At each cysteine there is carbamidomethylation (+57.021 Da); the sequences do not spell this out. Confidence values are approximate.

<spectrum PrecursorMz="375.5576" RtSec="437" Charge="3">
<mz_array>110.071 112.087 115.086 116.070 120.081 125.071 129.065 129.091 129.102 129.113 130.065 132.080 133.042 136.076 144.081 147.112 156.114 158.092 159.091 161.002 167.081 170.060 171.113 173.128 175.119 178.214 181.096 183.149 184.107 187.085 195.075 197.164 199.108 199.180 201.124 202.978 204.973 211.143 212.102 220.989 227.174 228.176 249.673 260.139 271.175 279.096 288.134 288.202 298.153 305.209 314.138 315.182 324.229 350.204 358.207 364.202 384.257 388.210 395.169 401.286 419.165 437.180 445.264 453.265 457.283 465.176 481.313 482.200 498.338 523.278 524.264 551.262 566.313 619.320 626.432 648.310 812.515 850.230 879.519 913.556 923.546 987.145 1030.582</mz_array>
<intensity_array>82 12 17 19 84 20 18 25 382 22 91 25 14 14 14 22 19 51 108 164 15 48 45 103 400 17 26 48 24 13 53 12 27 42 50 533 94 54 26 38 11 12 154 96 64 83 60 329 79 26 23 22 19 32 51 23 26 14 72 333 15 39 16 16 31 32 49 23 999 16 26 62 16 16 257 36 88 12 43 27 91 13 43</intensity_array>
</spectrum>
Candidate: NPTWKPLIR [near certain, 99%]
Mods: none; Formula: C53H85N15O12; Error: +0.7 ppm; Share of listed intensity explained: 56%; Bonds covered: 7 of 8; Residues whose order the peaks leave open: N1-P2
Matched peaks: 112.087 = immonium R-NH3 | 129.113 = immonium R | 158.092 = y1-NH3 | 159.091 = immonium W | 171.113 = PT-CO internal | 175.119 = y1 | 181.096 = PT-H2O internal | 183.149 = PL-CO internal | 184.107 = a2 | 195.075 = b2-NH3 | 199.108 = PT internal | 199.180 = LI-CO internal | 211.143 = PL internal | 212.102 = b2 | 227.174 = LI internal | 249.673 = y4++ | 260.139 = TW-CO internal | 271.175 = y2-NH3 | 288.134 = TW internal | 288.202 = y2 | 305.209 = y5-NH3++ | 315.182 = WK internal | 324.229 = PLI internal | 384.257 = y3-NH3 | 401.286 = y3 | 457.283 = y7++ | 481.313 = y4-NH3 | 482.200 = b4-NH3 | 498.338 = y4 | 626.432 = y5 | 812.515 = y6 | 913.556 = y7

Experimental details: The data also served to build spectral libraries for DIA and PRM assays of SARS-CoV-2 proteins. Enzyme: trypsin. The mass spectrometer was Orbitrap Fusion Lumos.